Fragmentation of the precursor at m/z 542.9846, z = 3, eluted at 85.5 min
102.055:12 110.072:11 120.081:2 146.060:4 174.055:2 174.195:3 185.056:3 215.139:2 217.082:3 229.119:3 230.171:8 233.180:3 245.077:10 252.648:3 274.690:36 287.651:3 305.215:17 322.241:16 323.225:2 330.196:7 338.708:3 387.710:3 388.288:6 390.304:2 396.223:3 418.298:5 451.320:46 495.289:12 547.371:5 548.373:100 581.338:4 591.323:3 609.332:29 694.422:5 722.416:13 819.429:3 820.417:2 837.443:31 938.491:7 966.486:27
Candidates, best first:
* [TMTpro]-W[Trp->Kynurenin]NLDELPK[TMTpro] | 90%
Modifications: a TMTpro tag on the N-terminus, oxidation to kynurenine on W1 and a TMTpro tag on K8
Calculated mass: 1625.9274 Da
Share of listed intensity explained: 79%
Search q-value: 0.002
From protein: Probable ATP-dependent RNA helicase DDX5 (DDX5, P17844)
Neutral mass: 1625.932 Da
Order taken from the database: none
Peak assignments:
y(2): 548.37
y(1): 451.32
y(2)++: 274.69
b(4): 837.44
b(2): 609.33
b(5): 966.49
intact tag: 305.22
b(3): 722.42
b(1): 495.29
Imm-E: 102.06
internal-DE: 245.08
a(5): 938.49
a(3): 694.42
a(2): 581.34
b(2)-H2O: 591.32
internal-LD: 229.12
b(4)-H2O: 819.43
internal-DE-CO: 217.08
b(4)-NH3: 820.42

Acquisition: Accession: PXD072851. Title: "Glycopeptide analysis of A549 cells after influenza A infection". Conditions of this sample: organism: Homo sapiens; influenza A virus; strain: A549; material: cells; fraction: F14. Digestion of the proteins employed trypsin. MS2 fragmentation method: HCD.